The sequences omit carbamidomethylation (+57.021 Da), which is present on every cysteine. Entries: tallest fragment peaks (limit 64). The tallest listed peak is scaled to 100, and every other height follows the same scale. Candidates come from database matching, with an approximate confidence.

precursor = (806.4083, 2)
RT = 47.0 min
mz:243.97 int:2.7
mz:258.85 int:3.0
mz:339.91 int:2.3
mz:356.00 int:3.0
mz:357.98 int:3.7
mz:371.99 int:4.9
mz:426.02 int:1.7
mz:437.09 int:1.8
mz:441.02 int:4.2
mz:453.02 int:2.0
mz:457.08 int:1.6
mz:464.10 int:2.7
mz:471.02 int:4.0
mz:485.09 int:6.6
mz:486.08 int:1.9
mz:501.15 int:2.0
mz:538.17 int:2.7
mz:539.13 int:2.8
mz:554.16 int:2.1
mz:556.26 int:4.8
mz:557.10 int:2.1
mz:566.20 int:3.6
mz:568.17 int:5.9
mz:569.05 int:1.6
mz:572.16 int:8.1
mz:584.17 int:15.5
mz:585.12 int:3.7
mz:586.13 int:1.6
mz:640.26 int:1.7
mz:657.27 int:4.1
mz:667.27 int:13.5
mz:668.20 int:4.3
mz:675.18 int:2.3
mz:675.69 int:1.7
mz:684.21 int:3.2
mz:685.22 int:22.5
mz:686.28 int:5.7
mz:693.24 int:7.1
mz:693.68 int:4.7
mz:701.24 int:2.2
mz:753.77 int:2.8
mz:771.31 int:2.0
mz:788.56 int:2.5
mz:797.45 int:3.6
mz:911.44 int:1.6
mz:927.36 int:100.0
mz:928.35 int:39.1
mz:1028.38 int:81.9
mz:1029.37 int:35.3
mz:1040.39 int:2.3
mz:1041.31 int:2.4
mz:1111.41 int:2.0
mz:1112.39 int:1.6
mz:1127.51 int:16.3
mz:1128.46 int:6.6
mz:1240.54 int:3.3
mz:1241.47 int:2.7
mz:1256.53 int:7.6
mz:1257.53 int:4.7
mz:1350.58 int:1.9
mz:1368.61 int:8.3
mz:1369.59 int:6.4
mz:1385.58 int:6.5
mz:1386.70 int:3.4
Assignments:
m/z 243.97: y2 +PK
m/z 371.99: y3 +Q
m/z 501.15: y4 +E
m/z 572.16: y5 +A
m/z 701.24: y6 +E
m/z 927.36: y8 +PE
m/z 464.10: y8 2+
m/z 1028.38: y9 +T
m/z 1127.51: y10 +V
m/z 1256.53: y11 +E
m/z 1385.58: y12 +E
m/z 693.24: y12 2+
m/z 356.00: b3 +LIE
m/z 485.09: b4 +E
m/z 584.17: b5 +V
m/z 685.22: b6 +T
m/z 911.44: b8 +PE
m/z 1040.39: b9 +E
m/z 1111.41: b10 +A
m/z 1240.54: b11 +E
m/z 1368.61: b12 +Q
m/z 554.16: y5-H2O
m/z 566.20: b5-H2O
m/z 667.27: b6-H2O
m/z 1350.58: b12-H2O
m/z 556.26: a5
m/z 657.27: a6
m/z 797.45: prec-H2O 2+
m/z 486.08: b4 isotope
m/z 585.12: b5 isotope
m/z 668.20: b6-H2O isotope
m/z 686.28: b6 isotope
m/z 928.35: y8 isotope
m/z 1029.37: y9 isotope
m/z 1112.39: b10 isotope
m/z 1128.46: y10 isotope
m/z 1241.47: b11 isotope
m/z 1257.53: y11 isotope
m/z 1369.59: b12 isotope
m/z 1386.70: y12 isotope
Possible peptides: {"LIEEVTPEEAEQPK": "toss-up, 50%", "LLEEVTPEEAEQPK": "toss-up, 50%"}
Measured neutral mass: 1610.802 Da

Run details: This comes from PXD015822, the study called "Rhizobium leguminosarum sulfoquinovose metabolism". Organism: Rhizobium cf. leguminosarum. Sample conditions: material: whole cell lysate; treatment: sulfoquinovose. Digestion was done with trypsin. Instrument: LTQ Orbitrap Elite; fragmentation: CID. Fragment m/z values are accurate only to about 0.5.